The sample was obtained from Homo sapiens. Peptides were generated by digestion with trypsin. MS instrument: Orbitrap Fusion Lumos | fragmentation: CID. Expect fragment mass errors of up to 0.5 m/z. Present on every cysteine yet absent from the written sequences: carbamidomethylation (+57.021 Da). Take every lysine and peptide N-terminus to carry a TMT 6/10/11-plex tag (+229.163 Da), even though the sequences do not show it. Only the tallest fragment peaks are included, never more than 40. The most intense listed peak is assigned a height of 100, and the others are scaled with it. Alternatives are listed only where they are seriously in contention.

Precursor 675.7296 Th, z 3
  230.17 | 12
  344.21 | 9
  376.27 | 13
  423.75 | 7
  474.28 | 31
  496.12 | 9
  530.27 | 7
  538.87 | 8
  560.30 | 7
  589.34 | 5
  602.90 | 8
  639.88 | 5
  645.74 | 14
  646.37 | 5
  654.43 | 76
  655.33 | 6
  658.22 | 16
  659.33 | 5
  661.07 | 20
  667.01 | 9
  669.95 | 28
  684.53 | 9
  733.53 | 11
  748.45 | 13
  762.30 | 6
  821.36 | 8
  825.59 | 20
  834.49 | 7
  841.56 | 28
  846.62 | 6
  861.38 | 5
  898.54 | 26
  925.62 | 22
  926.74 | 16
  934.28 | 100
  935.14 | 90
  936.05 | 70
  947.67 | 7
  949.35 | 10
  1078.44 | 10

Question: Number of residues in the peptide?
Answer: Residues: 10.

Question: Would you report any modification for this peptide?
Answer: No, none.

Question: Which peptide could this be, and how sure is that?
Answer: NWQYQETIKK, 99%

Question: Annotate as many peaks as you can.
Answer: 474.28 y4++, 841.56 y9++, 669.95 parent-H2O+++, 825.59 b9++, 658.22 b3, 376.27 y1, 748.45 y8++, 733.53 y2, 1078.44 b6, 949.35 b5, 684.53 y7++, 344.21 b1, 821.36 b4, 538.87 y5++, 602.90 y6++, 947.67 y4, 530.27 b2, 423.75 y3++, 846.62 y3, 659.33 b3 isotope

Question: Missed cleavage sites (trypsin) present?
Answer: 1, namely after K9.